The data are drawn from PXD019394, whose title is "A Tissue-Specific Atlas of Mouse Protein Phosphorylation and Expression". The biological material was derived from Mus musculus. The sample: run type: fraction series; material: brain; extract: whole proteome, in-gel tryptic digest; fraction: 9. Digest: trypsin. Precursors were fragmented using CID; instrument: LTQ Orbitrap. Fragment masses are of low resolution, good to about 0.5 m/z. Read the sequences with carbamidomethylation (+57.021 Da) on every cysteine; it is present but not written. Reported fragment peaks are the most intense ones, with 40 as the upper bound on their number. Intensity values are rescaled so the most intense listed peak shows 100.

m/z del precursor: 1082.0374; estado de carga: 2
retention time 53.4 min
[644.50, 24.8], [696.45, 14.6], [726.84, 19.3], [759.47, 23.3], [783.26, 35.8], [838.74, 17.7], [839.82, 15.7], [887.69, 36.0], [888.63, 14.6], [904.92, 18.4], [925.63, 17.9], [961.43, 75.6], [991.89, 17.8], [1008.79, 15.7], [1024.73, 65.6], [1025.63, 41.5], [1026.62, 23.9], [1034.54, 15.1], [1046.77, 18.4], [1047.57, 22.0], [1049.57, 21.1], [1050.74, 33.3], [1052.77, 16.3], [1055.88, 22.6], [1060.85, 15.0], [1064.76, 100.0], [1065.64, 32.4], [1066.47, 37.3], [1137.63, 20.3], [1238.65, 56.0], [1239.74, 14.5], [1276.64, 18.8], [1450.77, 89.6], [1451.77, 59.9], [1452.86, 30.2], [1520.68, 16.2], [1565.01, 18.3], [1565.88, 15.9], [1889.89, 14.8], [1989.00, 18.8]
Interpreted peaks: 644.50 (y5), 759.47 (y6 +D), 887.69 (y7 +Q), 1024.73 (y8 +H), 1137.63 (y9 +L), 1238.65 (y10 +T), 1450.77 (y12 +PD), 1565.01 (y13 +N), 783.26 (y13^2+), 904.92 (y15^2+ +NE), 961.43 (y16^2+ +L), 925.63 (b8), 1276.64 (b11 +TLH), 1889.89 (b16), 1989.00 (b17 +V), 696.45 (b6-NH3), 888.63 (y7 13C), 1025.63 (y8 13C), 1239.74 (y10 13C), 1451.77 (y12 13C), 1565.88 (y13 13C)
Shortlist: {"LELNENPDTLHQDIQEVR": "high"}
Mods: none
Monoisotopic mass: 2162.0604 Da
Precursor error: -0.1 ppm
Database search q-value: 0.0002
From protein: Clavesin-2 (Clvs2, Q8BG92)
Position in protein: 18-35
Taxon: Mus musculus
Neutral mass: 2162.060 Da